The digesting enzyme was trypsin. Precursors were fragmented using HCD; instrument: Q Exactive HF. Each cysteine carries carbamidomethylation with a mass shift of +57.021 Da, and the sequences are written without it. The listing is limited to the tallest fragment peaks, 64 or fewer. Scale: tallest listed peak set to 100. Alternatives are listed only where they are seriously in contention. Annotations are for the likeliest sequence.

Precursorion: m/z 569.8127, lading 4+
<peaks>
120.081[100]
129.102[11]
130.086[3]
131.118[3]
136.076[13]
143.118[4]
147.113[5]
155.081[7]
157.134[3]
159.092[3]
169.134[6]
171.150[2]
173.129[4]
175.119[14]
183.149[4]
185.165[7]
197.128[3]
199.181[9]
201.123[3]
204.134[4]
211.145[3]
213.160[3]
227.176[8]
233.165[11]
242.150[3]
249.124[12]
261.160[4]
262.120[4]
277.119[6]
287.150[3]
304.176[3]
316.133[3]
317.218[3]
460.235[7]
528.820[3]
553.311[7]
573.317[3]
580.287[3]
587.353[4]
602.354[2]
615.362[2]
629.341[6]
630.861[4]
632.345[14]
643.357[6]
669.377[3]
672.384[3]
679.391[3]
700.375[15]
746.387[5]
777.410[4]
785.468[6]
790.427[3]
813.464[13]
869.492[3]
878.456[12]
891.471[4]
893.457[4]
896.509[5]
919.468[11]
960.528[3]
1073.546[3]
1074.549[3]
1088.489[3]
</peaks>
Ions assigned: {"120.081": "immonium F", "155.081": "internal PG", "173.129": "internal TV-CO", "175.119": "y(1)", "183.149": "internal PL-CO", "201.123": "internal TV", "211.145": "internal PL", "249.124": "a(2)", "262.120": "internal GFG", "277.119": "b(2)", "304.176": "internal FR", "460.235": "b(7)++", "528.820": "y(10)++", "580.287": "b(4)", "602.354": "y(11)++", "630.861": "y(12)++", "669.377": "y(6)-NH3", "679.391": "y(13)++", "746.387": "b(13)++", "785.468": "y(7)", "790.427": "b(6)", "869.492": "y(8)-NH3", "891.471": "a(7)", "919.468": "b(7)", "1073.546": "b(9)", "1074.549": "b(9) M+1"}
Candidates:
1) FEFRPLEPGFGITVGNALRR | 90%
Mods: none; Elemental formula: C105H162N30O27; Calculated mass: 2275.2226 Da; Explained intensity: 50%; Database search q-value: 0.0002; Measured neutral mass: 2275.222 Da; Order taken from the database: F1-E2, F3-R4, P5-L6, G11-T13, V14-R19